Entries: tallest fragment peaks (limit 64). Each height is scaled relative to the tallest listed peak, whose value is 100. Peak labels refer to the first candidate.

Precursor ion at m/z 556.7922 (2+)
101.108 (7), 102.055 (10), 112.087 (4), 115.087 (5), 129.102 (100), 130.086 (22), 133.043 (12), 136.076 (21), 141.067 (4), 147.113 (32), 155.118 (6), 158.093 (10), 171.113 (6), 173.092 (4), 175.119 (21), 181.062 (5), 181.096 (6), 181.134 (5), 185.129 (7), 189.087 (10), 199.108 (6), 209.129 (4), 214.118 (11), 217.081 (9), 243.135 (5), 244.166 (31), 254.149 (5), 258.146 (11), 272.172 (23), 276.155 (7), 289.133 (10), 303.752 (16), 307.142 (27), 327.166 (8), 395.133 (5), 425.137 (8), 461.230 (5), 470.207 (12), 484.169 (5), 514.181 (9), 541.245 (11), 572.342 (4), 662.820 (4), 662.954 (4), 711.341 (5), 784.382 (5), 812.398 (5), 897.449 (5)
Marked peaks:
147.113: y_1
307.142: y_2
470.207: y_3
541.245: y_4
812.398: y_7
572.342: b_6
129.102: y_1-H2O
130.086: y_1-NH3
289.133: y_2-H2O
101.108: a_1
133.043: Imm-C(cam)
136.076: Imm-Y
Sequences that fit:
1. KTATAVAYC[Carbamidomethyl]K - 99%
Elemental formula: C48H81N13O15S | Monoisotopic mass: 1111.5696 Da | Precursor error: +0.2 ppm | Matched intensity: 47% | Organism: Drosophila melanogaster | Neutral mass: 1111.570 Da

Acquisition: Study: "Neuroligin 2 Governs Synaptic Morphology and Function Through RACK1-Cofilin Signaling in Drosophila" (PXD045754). Sample origin: Drosophila melanogaster. Conditions of this sample: extract: affinity pull-down. enzyme=trypsin. Instrument: Q Exactive (fragmentation by HCD).